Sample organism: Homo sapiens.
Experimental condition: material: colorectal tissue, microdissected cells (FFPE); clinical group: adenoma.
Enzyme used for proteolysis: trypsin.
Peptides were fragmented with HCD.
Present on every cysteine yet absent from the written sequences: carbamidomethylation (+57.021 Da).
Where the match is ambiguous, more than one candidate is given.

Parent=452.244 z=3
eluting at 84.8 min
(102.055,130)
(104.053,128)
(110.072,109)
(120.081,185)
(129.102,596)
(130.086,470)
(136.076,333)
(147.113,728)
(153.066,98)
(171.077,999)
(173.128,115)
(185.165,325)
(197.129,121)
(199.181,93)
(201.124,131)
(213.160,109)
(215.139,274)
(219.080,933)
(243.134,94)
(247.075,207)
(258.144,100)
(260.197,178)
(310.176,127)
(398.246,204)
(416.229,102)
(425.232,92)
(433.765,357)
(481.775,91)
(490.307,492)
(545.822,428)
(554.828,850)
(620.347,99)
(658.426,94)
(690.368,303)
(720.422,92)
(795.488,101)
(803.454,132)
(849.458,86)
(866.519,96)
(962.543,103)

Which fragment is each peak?
* 219.08 = a2
* 554.83 = y9++
* 147.11 = y1
* 129.10 = y1-H2O
* 490.31 = y8++
* 130.09 = y1-NH3
* 545.82 = y9-H2O++
* 433.77 = y7++
* 215.14 = int. EL-CO
* 247.08 = b2
* 398.25 = y6++
* 260.20 = y2
* 102.06 = immonium E
* 104.05 = immonium M
* 110.07 = immonium H
* 795.49 = y6
* 620.35 = y10++
* 866.52 = y7
* 658.43 = y5
* 243.13 = int. EL

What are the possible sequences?
DMELAHRELLK (99%)

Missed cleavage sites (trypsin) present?
Missed after R7; count 1.

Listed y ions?
y1, y2, y5, y6, y7, y8, y9 and y10.

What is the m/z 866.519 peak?
That's y7 at m/z 866.519, in other words the last 7 residues (AHRELLK), charge 1+.

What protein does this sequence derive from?
Rho guanine nucleotide exchange factor 11 (ARHGEF11, O15085), residues 1441 to 1451.